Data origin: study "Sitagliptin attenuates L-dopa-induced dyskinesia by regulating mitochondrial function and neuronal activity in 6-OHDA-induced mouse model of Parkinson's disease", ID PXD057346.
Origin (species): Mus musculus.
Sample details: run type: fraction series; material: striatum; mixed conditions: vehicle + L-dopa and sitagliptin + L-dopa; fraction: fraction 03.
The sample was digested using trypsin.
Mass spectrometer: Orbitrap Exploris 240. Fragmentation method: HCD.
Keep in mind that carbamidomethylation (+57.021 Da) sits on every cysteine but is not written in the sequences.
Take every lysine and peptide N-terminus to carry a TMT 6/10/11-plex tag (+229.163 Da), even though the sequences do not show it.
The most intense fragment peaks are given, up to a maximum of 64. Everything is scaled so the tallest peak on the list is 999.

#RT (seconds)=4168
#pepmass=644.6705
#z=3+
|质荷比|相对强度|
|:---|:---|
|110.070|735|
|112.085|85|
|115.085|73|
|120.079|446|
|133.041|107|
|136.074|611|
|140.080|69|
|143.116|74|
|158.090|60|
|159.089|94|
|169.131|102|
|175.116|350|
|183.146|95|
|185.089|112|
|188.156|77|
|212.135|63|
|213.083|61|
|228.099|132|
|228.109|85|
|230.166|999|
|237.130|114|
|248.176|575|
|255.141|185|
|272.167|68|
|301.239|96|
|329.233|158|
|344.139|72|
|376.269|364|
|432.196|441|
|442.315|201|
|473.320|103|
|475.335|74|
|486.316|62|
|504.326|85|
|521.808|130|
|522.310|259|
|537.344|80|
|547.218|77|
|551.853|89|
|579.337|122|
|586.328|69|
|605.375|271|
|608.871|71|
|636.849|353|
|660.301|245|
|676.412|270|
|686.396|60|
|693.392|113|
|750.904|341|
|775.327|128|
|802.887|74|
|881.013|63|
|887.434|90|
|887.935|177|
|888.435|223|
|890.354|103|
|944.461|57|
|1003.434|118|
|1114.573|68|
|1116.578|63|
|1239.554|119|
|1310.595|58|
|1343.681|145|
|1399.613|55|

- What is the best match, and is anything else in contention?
  VLYAPRLDDLDCPR
Posterior probability: 99%

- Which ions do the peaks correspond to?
  230.166: tag ion, 136.074: imm(Y), 432.196: y3, 636.849: b9(2+), 175.116: y1, 750.904: b11(2+), 605.375: b3, 676.412: b4, 660.301: y5, 442.315: b2, 255.141: y2-NH3, 329.233: b1, 775.327: y6, 579.337: b8(2+), 1239.554: y10-NH3, 1003.434: y8, 693.392: b10(2+), 133.041: imm(C(cam)), 890.354: y7, 301.239: a1, 112.085: imm(R-NH3), 547.218: y4, 344.139: int. LDD, 272.167: y2, 158.090: y1-NH3, 1310.595: y11-NH3